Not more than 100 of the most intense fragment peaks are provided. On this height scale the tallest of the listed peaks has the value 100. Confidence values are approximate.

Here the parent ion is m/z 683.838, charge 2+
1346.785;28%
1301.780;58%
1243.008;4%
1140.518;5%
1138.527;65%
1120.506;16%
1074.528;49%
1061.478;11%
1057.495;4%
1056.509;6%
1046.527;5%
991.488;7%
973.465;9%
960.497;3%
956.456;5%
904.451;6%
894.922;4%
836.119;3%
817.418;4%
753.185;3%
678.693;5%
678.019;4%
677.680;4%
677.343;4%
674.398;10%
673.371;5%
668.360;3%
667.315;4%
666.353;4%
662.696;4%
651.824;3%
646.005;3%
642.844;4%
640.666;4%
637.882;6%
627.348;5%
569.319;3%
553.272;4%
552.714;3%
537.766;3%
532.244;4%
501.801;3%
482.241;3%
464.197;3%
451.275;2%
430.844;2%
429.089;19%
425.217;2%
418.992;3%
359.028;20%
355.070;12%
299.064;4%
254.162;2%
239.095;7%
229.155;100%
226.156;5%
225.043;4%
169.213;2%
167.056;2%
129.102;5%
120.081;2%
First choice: KPYQGVGSSSM[Oxidation]PL
Chance of being right: 0.99
Mods: oxidation on M11
Calculated mass: 1365.6599 Da
Explained intensity: 46%
Bonds covered: 6 of 12
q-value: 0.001
Protein's organism: Homo sapiens
Residues the ladder does not order: K1-P2, Y3-V6, G7-S8, P12-L13
Fragment matches: b2 (226.156) | y2 (229.155) | y5-18 (532.244) | b6 (673.371) | b8 (817.418) | b9 (904.451) | b10-18 (973.465) | b10 (991.488) | b11-64 (1074.528) | b11-18 (1120.506) | b11 (1138.527)

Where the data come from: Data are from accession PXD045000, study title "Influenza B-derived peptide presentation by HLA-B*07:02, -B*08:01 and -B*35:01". The biological material was derived from Homo sapiens. Sample conditions: strain: C1R.B*07:02; material: B-lymphoblastoid cells; genotype: transfected with HLA-B*07:02; treatment: uninfected; extract: HLA class I peptides immunopurified with W6/32 antibody; fraction: pool 6. Digestion enzyme: none used. The measurements were made on Q Exactive.